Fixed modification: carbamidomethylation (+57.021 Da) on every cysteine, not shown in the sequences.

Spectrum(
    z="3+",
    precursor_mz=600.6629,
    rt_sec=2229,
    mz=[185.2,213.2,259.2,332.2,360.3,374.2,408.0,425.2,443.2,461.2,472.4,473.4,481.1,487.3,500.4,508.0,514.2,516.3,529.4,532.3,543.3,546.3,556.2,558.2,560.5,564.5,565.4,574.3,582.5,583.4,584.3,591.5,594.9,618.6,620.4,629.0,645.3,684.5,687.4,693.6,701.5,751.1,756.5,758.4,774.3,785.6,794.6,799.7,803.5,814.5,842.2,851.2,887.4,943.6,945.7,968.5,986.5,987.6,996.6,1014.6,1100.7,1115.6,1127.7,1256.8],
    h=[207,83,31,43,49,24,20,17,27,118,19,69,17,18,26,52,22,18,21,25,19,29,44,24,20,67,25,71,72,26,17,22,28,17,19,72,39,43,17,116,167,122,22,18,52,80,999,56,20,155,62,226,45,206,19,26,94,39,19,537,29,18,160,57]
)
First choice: VLSDEEIAELVELGKR
Probability correct: 99%
Lower-ranked matches: -
Modifications: none; Explained intensity: 72%; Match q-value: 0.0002
Peak labels:
mz,ion
794.6,y14^2
1014.6,y9
851.2,y15^2
185.2,a2
943.6,y8
701.5,y6
1127.7,y10
814.5,y7
751.1,y13^2
693.6,y12^2
986.5,b9
213.2,b2
629.0,y11^2
473.4,y4
564.5,y10^2
1256.8,y11
508.0,y9^2
360.3,y3
987.6,b9 M+1
645.3,a6
968.5,b9-H2O
408.0,y7^2

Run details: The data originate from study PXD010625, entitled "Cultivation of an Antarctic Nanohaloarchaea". Recorded for this sample: run type: fraction series; organism: Candidatus Nanohaloarchaeum antarcticus with Halorubrum lacusprofundi (enrichment co-culture); material: cells (whole cell protein extract); extract: SDS-PAGE gel slice, in-gel trypsin digest; fraction: gel slice 95-175 kDa. Digested with trypsin. Instrument of acquisition: Orbitrap Fusion Lumos. Fragment tolerance: 0.5 m/z.